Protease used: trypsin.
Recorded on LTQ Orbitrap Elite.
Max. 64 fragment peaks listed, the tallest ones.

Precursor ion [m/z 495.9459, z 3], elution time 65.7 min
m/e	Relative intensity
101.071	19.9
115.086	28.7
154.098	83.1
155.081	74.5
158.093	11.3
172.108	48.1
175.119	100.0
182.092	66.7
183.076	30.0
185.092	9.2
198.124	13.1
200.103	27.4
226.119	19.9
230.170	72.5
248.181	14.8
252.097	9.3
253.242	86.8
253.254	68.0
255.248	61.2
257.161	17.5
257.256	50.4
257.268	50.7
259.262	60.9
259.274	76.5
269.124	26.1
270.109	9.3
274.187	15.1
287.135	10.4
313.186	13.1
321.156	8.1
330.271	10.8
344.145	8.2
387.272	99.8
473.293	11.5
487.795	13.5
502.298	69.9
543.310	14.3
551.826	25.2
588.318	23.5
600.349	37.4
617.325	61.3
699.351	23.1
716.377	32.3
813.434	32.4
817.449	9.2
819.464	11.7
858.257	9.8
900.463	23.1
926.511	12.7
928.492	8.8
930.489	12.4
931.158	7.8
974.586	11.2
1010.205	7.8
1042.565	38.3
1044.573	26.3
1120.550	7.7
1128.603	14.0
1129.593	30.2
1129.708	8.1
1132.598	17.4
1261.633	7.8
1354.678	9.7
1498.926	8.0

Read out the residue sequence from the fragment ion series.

For precursor m/z 495.9459 and charge 3+: neutral mass 1484.816 Da.

y series | from C-terminus | start H2O + H+ (19.018):
y1 175.119: +156.101 = R
y2 274.187: +99.068 = V
y3 387.272: +113.085 = L/I
y4 502.298: +115.026 = D
y5 617.325: +115.027 = D
y6 974.586: +357.261 = K(+229.16)
From the last y ion to the intact peptide (MH+): 511.24 = a stretch of undetermined residues

b ladder, read from the N-terminal end, beginning with a proton (1.007):
b2 200.103: +199.096 = perhaps A + Q (order unknown)
b3 287.135: +87.032 = S

From b 287.135, y 974.586 and the neutral mass: 225.11 = perhaps P + Q (order unknown)

That gives [199.096 Da]S[225.11 Da]K(tmt)DDLVR; these steps do not settle the rest. L is written for L/I.

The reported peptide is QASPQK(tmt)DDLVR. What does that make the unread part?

The gap of 199.096 is QA, calculated 199.096.
The gap of 225.11 is PQ, calculated 225.111.
Total: 1484.815 Da calculated, 1484.816 Da from the precursor.

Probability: 99%
Assigned peaks: y1 175.119, y2 274.187, y3 387.272, y4 502.298, y5 617.325, y6 974.586, y6++ 487.795, y7++ 551.826, y8++ 600.349, b2 200.103, b3 287.135, y1-NH3 158.093, y2-NH3 257.161, y7-NH3++ 543.310, b2-H2O 182.092, b2-NH3 183.076, b3-H2O 269.124, b3-NH3 270.109, a1 101.071, a2 172.108, internal DDL 344.145, internal K(tmt)DD 588.318, internal QK(tmt)DD 716.377, internal PQK(tmt)DD 813.434, internal PQK(tmt)DDL 926.511, cleaved tag 230.170